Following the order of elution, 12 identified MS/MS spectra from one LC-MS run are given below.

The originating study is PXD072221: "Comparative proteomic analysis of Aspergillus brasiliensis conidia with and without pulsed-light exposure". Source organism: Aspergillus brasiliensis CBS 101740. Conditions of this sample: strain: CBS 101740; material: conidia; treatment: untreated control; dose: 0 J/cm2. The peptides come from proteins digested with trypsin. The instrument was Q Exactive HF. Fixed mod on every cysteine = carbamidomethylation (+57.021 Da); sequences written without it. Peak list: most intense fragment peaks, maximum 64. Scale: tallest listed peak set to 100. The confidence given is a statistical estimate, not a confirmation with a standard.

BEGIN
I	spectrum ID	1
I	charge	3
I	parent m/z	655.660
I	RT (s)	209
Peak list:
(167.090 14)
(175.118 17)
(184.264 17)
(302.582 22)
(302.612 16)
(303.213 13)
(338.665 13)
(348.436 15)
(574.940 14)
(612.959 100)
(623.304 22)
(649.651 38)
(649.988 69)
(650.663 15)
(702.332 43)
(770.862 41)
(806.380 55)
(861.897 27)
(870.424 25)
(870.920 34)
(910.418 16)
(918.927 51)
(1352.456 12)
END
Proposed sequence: KPQAHSASGADRGPQSQSR (prob. 90%)
Formula: C78H129N31O29 | Monoisotopic mass: 1963.9572 Da | Protein: Cholesterol oxidase (ASPBRDRAFT_204420, A0A1L9URA2)
Annotated peaks:
ion	m/z
y1	175.118
y18+++	612.959
y12++	623.304
prec-H2O+++	649.651
prec-NH3+++	649.988
y14++	702.332
y15++	770.862
y16++	806.380
y17-NH3++	861.897
y17++	870.424
y17++ M+1	870.920
y18-NH3++	910.418
y18++	918.927

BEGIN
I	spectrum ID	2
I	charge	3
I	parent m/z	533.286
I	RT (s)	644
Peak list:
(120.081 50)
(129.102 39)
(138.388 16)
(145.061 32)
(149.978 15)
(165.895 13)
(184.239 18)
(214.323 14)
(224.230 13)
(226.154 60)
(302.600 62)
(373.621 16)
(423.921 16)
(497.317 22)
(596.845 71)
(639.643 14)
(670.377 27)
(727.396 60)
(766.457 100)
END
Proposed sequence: GSGGFGGSPKPTAPRPK (prob. 90%)
Formula: C70H112N22O21 | Monoisotopic mass: 1596.8372 Da | Protein: Peroxisomal hydratase-dehydrogenase-epimerase (ASPBRDRAFT_36029, A0A1L9UYQ0)
Annotated peaks:
ion	m/z
immonium F	120.081
y1-H2O	129.102
b2	145.061
y2-H2O	226.154
y4	497.317
y12++	596.845
y13++	670.377
y15++	727.396
y7	766.457

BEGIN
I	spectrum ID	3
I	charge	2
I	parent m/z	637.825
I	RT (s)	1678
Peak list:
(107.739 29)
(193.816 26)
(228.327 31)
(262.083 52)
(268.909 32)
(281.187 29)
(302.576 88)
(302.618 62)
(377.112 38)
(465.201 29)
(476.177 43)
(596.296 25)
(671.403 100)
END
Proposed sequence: M[Oxidation]NDVQPGALVSK (prob. 90%)
Formula: C53H91N15O19S | Monoisotopic mass: 1273.6336 Da | Protein: Aminopeptidase (ASPBRDRAFT_45582, A0A1L9UCC8)
Annotated peaks:
ion	m/z
b2	262.083
b3	377.112
b4	476.177
y7	671.403

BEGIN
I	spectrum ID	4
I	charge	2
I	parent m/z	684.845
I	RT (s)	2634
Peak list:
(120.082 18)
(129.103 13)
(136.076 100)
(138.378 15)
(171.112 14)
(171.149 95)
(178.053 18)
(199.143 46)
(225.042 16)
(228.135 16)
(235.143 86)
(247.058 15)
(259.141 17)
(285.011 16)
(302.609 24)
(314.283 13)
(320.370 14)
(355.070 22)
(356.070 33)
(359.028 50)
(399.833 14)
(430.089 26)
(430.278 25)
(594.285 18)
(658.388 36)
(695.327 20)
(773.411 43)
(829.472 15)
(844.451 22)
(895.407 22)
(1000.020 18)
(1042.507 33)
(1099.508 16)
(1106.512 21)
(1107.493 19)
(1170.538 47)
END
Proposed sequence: VVAGFAETGQFDK (prob. 90%)
Formula: C62H93N15O20 | Monoisotopic mass: 1367.6721 Da | Protein: Clathrin heavy chain (ASPBRDRAFT_75887, A0A1L9UI58)
Annotated peaks:
ion	m/z
immonium F	120.082
y1-H2O	129.103
a2	171.149
b2	199.143
int. VAG	228.135
y5	594.285
y6	695.327
y8	895.407
y10	1099.508
y11	1170.538
Likely co-fragmented peptide: YVDM[Oxidation]ADVEAIAR [z=2] - y4 430.278, y6 658.388, y7 773.411, y8 844.451, y10 1106.512

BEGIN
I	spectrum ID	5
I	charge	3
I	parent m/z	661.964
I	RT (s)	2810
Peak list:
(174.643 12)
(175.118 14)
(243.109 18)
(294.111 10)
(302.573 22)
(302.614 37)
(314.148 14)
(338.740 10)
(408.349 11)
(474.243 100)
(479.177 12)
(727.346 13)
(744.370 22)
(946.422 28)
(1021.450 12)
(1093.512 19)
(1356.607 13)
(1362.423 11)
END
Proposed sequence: FSDEVNQAFSDGNVGGNAR (prob. 90%)
Formula: C82H122N26O32 | Monoisotopic mass: 1982.8718 Da | Protein: Uncharacterized protein (ASPBRDRAFT_119451, A0A1L9USW0)
Annotated peaks:
ion	m/z
y1	175.118
int. NQ	243.109
int. NQA	314.148
y5	474.243
b4	479.177
y8-NH3	727.346
y8	744.370
y10	946.422
y11	1093.512

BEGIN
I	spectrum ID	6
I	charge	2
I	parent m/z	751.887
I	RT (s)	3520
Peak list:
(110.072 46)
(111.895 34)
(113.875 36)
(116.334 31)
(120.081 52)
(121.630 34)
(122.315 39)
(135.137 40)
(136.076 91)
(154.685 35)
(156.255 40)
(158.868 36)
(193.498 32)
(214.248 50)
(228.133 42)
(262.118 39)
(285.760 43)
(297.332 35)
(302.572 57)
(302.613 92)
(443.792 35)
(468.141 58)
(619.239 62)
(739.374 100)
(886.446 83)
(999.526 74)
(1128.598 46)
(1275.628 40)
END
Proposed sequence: LNFELFGSYEKR (prob. 90%)
Formula: C70H103N17O20 | Monoisotopic mass: 1501.7565 Da | Protein: Uncharacterized protein (ASPBRDRAFT_193969, A0A1L9UUE7)
Annotated peaks:
ion	m/z
immonium F	120.081
immonium Y	136.076
b2	228.133
y6	739.374
y7	886.446
y8	999.526
y10	1275.628

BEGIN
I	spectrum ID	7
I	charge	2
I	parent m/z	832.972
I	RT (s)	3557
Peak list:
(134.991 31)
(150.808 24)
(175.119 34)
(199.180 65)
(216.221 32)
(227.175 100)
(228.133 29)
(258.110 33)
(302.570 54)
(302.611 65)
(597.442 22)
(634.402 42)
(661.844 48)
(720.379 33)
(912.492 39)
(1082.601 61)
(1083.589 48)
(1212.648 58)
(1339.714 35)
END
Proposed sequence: ILVQEGIYDKFIAR (prob. 90%)
Formula: C78H125N19O21 | Monoisotopic mass: 1663.9297 Da | Protein: Aldehyde dehydrogenase (ASPBRDRAFT_194438, A0A1L9UPC5)
Annotated peaks:
ion	m/z
y1	175.119
a2	199.180
b2	227.175
int. VQ	228.133
int. QE	258.110
y5	634.402
y11-NH3++	661.844
y7	912.492
y9	1082.601

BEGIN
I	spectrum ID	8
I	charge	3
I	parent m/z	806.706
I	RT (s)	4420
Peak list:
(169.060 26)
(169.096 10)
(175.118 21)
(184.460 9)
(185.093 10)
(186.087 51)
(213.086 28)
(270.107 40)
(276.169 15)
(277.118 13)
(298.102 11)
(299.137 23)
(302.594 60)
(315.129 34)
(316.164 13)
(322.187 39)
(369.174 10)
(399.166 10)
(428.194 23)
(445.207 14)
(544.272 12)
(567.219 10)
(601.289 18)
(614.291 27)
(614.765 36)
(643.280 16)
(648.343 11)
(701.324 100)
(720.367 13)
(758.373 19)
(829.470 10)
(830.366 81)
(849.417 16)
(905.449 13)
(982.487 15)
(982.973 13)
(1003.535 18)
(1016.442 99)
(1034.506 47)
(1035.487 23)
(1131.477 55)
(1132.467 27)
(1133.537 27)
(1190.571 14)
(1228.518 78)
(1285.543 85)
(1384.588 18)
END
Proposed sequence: GQEFKPAFEVGPDWESYEFR (prob. 99%)
Formula: C113H152N26O34 | Monoisotopic mass: 2417.0964 Da | Protein: Elongation factor 1-gamma (ASPBRDRAFT_132450, A0A1L9UBW1)
Annotated peaks:
ion	m/z
b2-NH3	169.060
int. PA	169.096
y1	175.118
int. PD-CO	185.093
b2	186.087
int. PD	213.086
int. GPD	270.107
int. FK	276.169
int. EF	277.118
b3-NH3	298.102
y4-NH3++	299.137
b3	315.129
int. PAF	316.164
y2	322.187
int. VGPD	369.174
int. PDW	399.166
int. PAFE	445.207
int. PAFEV	544.272
y4	614.291
y9++	614.765
y10++	643.280
y5	701.324
b7	758.373
y6	830.366
b8	905.449
y7	1016.442
y8	1131.477
b11	1190.571
y9	1228.518
y10	1285.543

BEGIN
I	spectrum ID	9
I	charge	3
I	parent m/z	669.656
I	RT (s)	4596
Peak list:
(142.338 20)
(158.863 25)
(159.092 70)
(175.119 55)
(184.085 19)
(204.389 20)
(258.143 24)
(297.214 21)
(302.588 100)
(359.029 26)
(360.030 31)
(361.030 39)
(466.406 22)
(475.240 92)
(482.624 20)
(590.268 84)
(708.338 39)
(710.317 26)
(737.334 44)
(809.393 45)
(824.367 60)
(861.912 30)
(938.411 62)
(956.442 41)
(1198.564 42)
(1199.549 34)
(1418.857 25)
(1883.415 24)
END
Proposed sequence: DGLWTHVFLNSFDYHR (prob. 99%)
Formula: C94H127N25O25 | Monoisotopic mass: 2005.9435 Da | Protein: Phosphatidylserine decarboxylase (ASPBRDRAFT_49221, A0A1L9U396)
Annotated peaks:
ion	m/z
immonium W	159.092
y1	175.119
a3	258.143
y3	475.240
y4	590.268
b6	710.317
y5	737.334
b7	809.393
y6	824.367
y7	938.411
y9	1198.564

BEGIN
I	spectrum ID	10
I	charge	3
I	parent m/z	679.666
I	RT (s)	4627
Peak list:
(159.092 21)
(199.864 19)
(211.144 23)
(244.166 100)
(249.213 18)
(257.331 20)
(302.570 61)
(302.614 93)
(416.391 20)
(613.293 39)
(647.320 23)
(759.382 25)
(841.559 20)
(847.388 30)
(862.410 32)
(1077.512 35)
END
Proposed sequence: WESPIFSIGSASESSDIPK (prob. 90%)
Formula: C91H137N21O32 | Monoisotopic mass: 2035.9739 Da | Protein: Uncharacterized protein (ASPBRDRAFT_119451, A0A1L9USW0)
Annotated peaks:
ion	m/z
immonium W	159.092
int. PI	211.144
y2	244.166
b5	613.293
b7	847.388
y8	862.410
y11	1077.512

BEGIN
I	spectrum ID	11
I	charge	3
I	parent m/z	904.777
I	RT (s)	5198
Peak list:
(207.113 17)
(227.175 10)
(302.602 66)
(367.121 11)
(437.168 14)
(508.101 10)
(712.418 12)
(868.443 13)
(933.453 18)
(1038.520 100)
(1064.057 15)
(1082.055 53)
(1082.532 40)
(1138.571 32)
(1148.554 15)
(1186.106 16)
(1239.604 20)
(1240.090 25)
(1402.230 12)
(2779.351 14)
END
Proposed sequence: FSSDLSPLMSSLALDYAYCIFRR (prob. 90%)
Formula: C122H186N30O36S2 | Monoisotopic mass: 2711.3087 Da | Protein: Nephrocystin 3-like N-terminal domain-containing protein (ASPBRDRAFT_162737, A0A1L9U5M6)
Annotated peaks:
ion	m/z
a2	207.113
b4	437.168
y15++	933.453
y17++	1038.520
y18++	1082.055
y19++	1138.571
y8	1148.554
y21++	1239.604

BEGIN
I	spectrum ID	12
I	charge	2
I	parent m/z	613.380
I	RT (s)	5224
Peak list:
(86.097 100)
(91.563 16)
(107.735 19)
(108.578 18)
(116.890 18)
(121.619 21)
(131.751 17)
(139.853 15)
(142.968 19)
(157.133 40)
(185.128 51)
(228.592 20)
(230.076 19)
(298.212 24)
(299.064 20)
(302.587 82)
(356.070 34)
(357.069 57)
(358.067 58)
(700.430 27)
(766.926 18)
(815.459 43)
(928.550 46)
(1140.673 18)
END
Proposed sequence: ALILDLLEGLR (prob. 90%)
Formula: C56H100N14O16 | Monoisotopic mass: 1224.7442 Da | Protein: Uncharacterized protein (ASPBRDRAFT_125710, A0A1L9UKC8)
Annotated peaks:
ion	m/z
immonium L/I	86.097
a2	157.133
b2	185.128
b3	298.212
y6	700.430
y7	815.459
y8	928.550